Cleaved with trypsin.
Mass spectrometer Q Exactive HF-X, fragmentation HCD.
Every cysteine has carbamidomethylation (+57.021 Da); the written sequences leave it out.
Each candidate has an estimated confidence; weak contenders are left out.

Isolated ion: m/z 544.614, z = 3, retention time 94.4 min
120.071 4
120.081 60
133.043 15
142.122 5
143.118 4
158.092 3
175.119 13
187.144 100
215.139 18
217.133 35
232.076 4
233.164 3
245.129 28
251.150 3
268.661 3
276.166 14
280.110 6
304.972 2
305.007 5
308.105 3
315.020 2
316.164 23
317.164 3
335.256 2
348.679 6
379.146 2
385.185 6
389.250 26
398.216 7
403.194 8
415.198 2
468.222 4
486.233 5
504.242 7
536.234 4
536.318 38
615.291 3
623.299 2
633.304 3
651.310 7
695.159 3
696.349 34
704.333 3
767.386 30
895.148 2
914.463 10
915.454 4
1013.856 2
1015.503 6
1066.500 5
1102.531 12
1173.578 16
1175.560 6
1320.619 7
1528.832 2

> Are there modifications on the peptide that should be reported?
No modification to report.

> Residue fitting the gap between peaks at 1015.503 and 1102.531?
The step is 87.028; serine (S) has residue mass 87.032 and matches it.

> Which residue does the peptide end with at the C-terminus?
Residue: arginine (R).

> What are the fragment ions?
120.081 = imm F; 133.043 = imm C(cam); 158.092 = y1-NH3; 175.119 = y1; 187.144 = a2; 215.139 = b2; 217.133 = internal-PF-CO; 232.076 = internal-AC; 245.129 = internal-PF; 268.661 = y4++; 276.166 = y2; 280.110 = internal-CF-CO; 308.105 = internal-CF; 316.164 = internal-PFA; 348.679 = y5++; 379.146 = internal-FAC; 389.250 = y3; 403.194 = internal-PFAS; 504.242 = internal-PFAST; 536.318 = y4; 651.310 = internal-PFASTF; 696.349 = y5; 767.386 = y6; 914.463 = y7; 1015.503 = y8; 1102.531 = y9; 1173.578 = y10

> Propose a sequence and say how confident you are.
{"TIPFASTFACFLTR": "confident"}

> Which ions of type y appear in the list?
y1, y2, y3, y4, y5, y6, y7, y8, y9 and y10.

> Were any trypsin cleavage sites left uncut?
None.

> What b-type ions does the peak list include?
b2.

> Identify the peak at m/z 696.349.
m/z 696.349 is assigned as y5, that is, the last 5 residues (CFLTR), charge 1+.